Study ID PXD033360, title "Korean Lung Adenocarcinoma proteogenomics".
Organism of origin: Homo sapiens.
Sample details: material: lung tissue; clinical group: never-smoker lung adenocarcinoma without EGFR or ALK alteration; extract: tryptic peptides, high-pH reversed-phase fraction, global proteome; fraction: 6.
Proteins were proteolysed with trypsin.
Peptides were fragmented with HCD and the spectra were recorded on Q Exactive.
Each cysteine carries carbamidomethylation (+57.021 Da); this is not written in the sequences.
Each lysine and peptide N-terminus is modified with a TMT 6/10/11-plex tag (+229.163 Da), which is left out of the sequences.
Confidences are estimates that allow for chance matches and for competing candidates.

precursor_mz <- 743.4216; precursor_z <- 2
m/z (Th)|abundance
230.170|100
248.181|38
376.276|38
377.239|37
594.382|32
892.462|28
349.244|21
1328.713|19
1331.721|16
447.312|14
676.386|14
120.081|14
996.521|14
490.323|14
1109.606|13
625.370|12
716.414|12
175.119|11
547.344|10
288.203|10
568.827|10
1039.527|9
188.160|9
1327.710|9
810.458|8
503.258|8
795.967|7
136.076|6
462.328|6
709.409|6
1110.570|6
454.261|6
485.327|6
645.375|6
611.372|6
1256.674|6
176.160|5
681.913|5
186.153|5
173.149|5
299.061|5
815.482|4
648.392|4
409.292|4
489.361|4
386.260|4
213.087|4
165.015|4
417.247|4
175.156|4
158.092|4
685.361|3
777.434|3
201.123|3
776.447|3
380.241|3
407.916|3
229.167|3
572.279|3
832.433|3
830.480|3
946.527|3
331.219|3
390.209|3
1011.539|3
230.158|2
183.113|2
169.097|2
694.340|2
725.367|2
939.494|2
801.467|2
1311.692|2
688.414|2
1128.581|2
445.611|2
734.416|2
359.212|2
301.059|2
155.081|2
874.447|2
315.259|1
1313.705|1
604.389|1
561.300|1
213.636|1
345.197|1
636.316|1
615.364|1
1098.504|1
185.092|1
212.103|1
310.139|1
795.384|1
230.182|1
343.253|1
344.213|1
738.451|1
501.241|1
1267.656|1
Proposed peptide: FLGETDFAK (very strong)
Modified residues: only the fixed ones
Molecular formula: C64[13C]8H110N12[15N]2O19
Error: +0.4 ppm
Explained intensity: 54%
Bond coverage: 8 of 8
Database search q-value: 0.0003
From protein: CAP-Gly domain-containing linker protein 1 (CLIP1, P30622)
Residues: 230-238
Peak annotations:
ion	m/z
immonium F	120.08
tag ion	230.17
a1	349.24
y1	376.28
b1	377.24
y2	447.31
a2	462.33
b2	490.32
b3	547.34
y3	594.38
a4	648.39
b4	676.39
y4	709.41
parent-18^2	734.42
b5	777.43
y5	810.46
b6-18	874.45
b6	892.46
y6	939.49
y7	996.52
a7	1011.54
b7	1039.53
y8	1109.61
b8	1110.57